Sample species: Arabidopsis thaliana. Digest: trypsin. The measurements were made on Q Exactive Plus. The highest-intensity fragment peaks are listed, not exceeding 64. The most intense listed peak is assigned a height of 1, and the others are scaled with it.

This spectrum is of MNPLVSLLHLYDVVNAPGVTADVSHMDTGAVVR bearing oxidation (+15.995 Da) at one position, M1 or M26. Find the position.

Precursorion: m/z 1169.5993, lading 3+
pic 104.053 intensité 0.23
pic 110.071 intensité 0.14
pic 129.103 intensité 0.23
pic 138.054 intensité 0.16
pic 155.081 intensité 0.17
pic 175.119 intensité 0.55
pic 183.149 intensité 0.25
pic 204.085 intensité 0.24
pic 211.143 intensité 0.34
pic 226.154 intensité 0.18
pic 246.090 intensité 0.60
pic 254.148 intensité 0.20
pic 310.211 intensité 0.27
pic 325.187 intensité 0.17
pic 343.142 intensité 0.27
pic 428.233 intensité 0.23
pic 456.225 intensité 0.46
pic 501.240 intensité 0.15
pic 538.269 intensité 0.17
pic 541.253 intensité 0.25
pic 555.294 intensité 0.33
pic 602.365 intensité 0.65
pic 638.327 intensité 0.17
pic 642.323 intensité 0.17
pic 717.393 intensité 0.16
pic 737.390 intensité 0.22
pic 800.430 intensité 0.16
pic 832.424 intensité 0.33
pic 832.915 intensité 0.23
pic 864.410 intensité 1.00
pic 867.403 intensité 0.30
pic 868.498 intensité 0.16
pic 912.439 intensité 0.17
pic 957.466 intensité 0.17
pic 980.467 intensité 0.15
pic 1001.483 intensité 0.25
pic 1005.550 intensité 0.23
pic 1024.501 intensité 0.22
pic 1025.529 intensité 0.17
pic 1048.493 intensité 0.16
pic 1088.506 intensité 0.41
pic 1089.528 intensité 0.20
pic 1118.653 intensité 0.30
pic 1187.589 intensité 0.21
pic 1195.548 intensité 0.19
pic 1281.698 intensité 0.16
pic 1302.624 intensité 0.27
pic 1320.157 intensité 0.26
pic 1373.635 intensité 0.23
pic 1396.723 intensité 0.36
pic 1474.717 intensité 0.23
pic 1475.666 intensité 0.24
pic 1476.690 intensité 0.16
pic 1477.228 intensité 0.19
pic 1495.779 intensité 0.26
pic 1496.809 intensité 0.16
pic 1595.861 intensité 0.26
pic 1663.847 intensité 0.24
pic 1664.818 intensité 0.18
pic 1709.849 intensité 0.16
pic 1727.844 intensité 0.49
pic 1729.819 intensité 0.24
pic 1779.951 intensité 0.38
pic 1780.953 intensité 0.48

The site is M26: MNPLVSLLHLYDVVNAPGVTADVSHM(ox)DTGAVVR. M26 accounts for b2 at 246.090, y8 at 864.410 and y17 at 1727.844, which M1 cannot do.

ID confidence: 0.99
Peak identities:
- immonium M, 104.053
- immonium H, 110.071
- int PG, 155.081
- y1, 175.119
- int PL-CO, 183.149
- int PL, 211.143
- b2, 246.090
- int PGV, 254.148
- int PLV, 310.211
- int NPL, 325.187
- b3, 343.142
- a4, 428.233
- b4, 456.225
- y9++, 501.240
- b5-NH3, 538.269
- b5, 555.294
- y6, 602.365
- b6, 642.323
- y7, 717.393
- b7-H2O, 737.390
- y8, 864.410
- b8, 868.498
- y9, 1001.483
- b9, 1005.550
- y10, 1088.506
- b10, 1118.653
- y11, 1187.589
- b11, 1281.698
- y12, 1302.624
- y25++, 1320.157
- y13, 1373.635
- b12, 1396.723
- y14, 1474.717
- b13, 1495.779
- y17-H2O, 1709.849
- y17, 1727.844
- b16, 1779.951
- b16 iso1, 1780.953